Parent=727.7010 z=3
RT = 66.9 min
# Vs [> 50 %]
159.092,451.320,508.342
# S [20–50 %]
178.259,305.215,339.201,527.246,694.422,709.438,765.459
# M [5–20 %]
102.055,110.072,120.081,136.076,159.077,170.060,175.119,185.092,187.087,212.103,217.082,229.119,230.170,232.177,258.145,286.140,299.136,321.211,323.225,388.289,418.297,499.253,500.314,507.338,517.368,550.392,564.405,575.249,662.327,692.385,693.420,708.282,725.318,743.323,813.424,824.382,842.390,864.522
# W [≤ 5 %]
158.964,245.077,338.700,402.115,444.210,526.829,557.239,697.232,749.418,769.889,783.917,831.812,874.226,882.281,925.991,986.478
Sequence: SAVEGMPSNLDSEVAWGK(tmtpro) [99%]
Modified residues: a TMTpro tag on K18; Formula: C88[13C]7H150N22[15N]2O32S; Share of listed intensity explained: 52%; Backbone bonds with an ion: 9 of 17; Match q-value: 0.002; Organism: Mus musculus; Order not fixed by the main ion series: S1-A2, E4-G5, P7-E13
Peak identities: 508.342 y2; 451.320 y1; 159.092 immonium W; 694.422 y3; 765.459 y4; 305.215 whole tag; 527.246 int PSNLD; 339.201 y3-17^2; 258.145 b3; 217.082 int SE; 299.136 int PSN; 102.055 immonium E; 864.522 y5; 286.140 int VEG; 159.077 b2; 229.119 int VE; 575.249 b6; 185.092 int PS; 444.210 b5; 557.239 b6-18

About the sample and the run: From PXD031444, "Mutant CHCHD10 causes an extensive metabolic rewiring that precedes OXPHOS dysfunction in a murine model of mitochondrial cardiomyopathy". Organism: Mus musculus. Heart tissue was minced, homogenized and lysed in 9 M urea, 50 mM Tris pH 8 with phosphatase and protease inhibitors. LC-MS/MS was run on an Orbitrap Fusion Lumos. Recorded for this sample: material: heart. Proteolytic enzyme: trypsin. The instrument was Orbitrap Fusion Lumos, and the fragmentation method was HCD.